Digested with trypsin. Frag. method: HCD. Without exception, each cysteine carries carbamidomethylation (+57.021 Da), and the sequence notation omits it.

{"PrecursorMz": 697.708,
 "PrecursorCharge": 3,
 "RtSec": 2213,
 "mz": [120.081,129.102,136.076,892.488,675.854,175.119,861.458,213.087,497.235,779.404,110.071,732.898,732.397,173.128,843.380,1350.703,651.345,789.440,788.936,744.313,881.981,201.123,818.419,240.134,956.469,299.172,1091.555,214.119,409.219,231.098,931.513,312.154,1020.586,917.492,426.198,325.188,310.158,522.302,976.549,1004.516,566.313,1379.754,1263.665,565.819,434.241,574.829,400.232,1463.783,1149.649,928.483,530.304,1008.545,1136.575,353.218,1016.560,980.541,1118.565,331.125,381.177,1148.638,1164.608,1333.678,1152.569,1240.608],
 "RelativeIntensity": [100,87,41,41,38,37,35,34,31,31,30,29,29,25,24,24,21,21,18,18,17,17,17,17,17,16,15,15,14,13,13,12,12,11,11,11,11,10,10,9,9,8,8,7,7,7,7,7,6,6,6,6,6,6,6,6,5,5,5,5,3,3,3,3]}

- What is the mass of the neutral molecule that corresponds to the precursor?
  With 1.00728 as the proton mass, (m/z − 1.00728) × 3 = 2090.102 Da.

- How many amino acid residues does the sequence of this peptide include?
  Number of residues: 18.

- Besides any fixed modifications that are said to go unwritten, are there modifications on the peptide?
  The answer is no.

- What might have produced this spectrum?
  * ETVNALISDQKLQEIFSR (secure)

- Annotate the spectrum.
  175.119 y(1), 409.219 y(3), 522.302 y(4), 651.345 y(5), 779.404 y(6), 892.488 y(7), 1020.586 y(8), 1148.638 y(9), 574.829 y(9)^2, 1263.665 y(10), 1350.703 y(11), 675.854 y(11)^2, 1463.783 y(12), 732.397 y(12)^2, 788.936 y(13)^2, 231.098 b(2), 565.819 y(9)-H2O^2, 566.313 y(9)-NH3^2, 1333.678 y(11)-NH3, 213.087 b(2)-H2O, 312.154 b(3)-H2O, 426.198 b(4)-H2O, 497.235 b(5)-H2O, 173.128 int. TV-CO, 201.123 int. TV, 214.119 int. VN, 299.172 int. NAL, 331.125 int. SDQ, 120.081 imm(F), 732.898 y(12)^2 isotope, 789.440 y(13)^2 isotope